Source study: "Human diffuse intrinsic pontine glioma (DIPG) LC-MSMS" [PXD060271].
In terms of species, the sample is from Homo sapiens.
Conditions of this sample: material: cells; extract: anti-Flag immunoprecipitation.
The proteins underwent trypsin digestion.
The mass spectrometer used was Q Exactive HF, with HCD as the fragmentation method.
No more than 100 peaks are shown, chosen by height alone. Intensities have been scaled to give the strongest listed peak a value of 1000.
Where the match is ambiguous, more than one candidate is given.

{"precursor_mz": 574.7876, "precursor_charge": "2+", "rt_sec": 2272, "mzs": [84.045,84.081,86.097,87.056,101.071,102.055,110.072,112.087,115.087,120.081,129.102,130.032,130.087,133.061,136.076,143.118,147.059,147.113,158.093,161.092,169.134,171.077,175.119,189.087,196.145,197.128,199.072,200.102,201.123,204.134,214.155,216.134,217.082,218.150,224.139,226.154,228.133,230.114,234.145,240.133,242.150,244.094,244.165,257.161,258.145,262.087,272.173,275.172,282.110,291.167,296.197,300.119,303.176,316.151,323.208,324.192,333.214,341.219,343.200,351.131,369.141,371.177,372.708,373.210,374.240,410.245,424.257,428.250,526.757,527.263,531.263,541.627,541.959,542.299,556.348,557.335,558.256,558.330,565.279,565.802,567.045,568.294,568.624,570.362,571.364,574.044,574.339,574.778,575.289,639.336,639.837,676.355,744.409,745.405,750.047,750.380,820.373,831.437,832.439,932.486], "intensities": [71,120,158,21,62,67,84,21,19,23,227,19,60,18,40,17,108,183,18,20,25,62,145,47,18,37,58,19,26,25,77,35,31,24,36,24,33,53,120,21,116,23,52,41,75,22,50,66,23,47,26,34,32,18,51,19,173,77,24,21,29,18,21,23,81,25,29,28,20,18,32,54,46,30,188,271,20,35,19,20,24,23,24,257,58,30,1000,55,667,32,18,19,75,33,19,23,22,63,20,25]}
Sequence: ESTSC(+71.04)PVVQK
Est. probability: 0.90
Molecular formula: C47H81N13O18S
Bonds covered: 7 of 9
Source protein: Nucleolar protein 11 (NOL11, Q9H8H0)
Position in protein: 574-583
Observed mass: 1147.561 Da
Stretches of unproven order: E1-S2, P6-V7
Marked peaks: 84.045 is imm(E-H2O) | 84.081 is imm(K-NH3) | 101.071 is imm(Q) | 102.055 is a(1) | 129.102 is y(1)-H2O | 130.087 is y(1)-NH3 | 147.113 is y(1) | 189.087 is a(2) | 199.072 is b(2)-H2O | 217.082 is b(2) | 257.161 is y(2)-H2O | 258.145 is y(2)-NH3 | 275.172 is y(2) | 296.197 is int PVV | 300.119 is b(3)-H2O | 371.177 is int C(+71.04)PV | 372.708 is y(6)++ | 374.240 is y(3) | 424.257 is int PVVQ | 570.362 is y(5) | 571.364 is y(5) isotope | 744.409 is y(6) | 831.437 is y(7) | 832.439 is y(7) isotope | 932.486 is y(8)